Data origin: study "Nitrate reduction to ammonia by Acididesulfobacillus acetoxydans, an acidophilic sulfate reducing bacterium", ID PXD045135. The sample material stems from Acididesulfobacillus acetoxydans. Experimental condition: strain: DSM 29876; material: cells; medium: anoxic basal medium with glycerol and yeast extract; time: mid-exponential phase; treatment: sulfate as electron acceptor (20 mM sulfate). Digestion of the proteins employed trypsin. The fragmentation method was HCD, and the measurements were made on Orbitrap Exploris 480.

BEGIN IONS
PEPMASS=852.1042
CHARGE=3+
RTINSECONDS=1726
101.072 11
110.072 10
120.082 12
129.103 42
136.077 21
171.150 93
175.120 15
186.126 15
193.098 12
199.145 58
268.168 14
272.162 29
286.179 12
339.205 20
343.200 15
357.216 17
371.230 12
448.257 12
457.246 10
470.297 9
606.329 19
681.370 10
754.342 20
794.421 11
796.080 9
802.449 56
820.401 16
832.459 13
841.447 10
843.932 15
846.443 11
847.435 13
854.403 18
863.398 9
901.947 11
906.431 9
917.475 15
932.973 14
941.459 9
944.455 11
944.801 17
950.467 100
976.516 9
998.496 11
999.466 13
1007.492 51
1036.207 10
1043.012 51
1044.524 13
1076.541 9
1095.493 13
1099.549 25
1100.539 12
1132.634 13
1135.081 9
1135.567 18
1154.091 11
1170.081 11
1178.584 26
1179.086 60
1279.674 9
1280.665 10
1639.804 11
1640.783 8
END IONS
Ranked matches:
- VVSALANPYSSADFSKDPVGTGPFK, near certain, 99%
Modifications: none | Elemental formula: C116H176N28O37 | Error: +6.1 ppm | Share of listed intensity explained: 69% | Source protein: Periplasmic oligopeptide-binding protein (DEACI_1014, A0A8S0WWL1) | Taxon: Acididesulfobacillus acetoxydans
Fragment annotation:
  120.082 imm(F)
  129.103 y1-H2O
  136.077 imm(Y)
  171.150 a2
  199.145 b2
  268.168 b3-H2O
  272.162 int SAL
  286.179 b3
  339.205 b4-H2O
  343.200 int SALA
  357.216 b4
  371.230 int VSAL
  448.257 y4
  470.297 b5
  606.329 y6
  802.449 y8
  820.401 y16++
  846.443 precursor-NH3+++
  901.947 y17++
  917.475 y9
  941.459 y18-H2O++
  950.467 y18++
  998.496 y19-H2O++
  1007.492 y19++
  1043.012 y20++
  1099.549 y21++
  1135.081 y22++
  1170.081 y23-NH3++
  1178.584 y23++
  1179.086 y23++ isotope
  1279.674 y12
  1639.804 y16